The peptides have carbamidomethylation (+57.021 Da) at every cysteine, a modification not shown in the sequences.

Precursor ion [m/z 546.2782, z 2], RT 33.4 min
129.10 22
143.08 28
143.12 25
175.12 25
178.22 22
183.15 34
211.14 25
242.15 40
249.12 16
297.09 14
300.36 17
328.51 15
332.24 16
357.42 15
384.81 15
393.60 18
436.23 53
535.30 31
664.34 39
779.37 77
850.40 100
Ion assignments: 143.08 = b2, 175.12 = y1, 242.15 = b3, 436.23 = y4, 535.30 = y5, 664.34 = y6, 779.37 = y7, 850.40 = y8
Likeliest peptide: AAVADEVFGGR
Match confidence: confident
PTMs: none
Monoisotopic mass: 1090.5407 Da
Precursor mass error: +1.0 ppm
Explained intensity: 61%
Protein: Diglucosylglycerate octanoyltransferase (octT, A0R109)
Residues: 206-216
Species: Mycolicibacterium smegmatis
Precursor neutral mass: 1090.542 Da

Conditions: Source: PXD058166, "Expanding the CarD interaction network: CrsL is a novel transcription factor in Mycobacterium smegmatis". The sample derives from Mycolicibacterium smegmatis. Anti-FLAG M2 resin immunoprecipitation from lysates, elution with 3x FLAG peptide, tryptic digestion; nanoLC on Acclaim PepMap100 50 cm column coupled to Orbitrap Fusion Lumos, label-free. Sample details: material: cells; genotype: CarD-FLAG; treatment: anhydrotetracycline induction; dose: 1 ng/mL anhydrotetracycline; time: exponential phase (6 h); medium: Middlebrook 7H9 with 0.2% glycerol and 0.05% Tween 80; extract: anti-FLAG immunoprecipitation eluate. Protease for the digest: trypsin. The mass spectrometer used was Orbitrap Fusion Lumos, with HCD as the fragmentation method.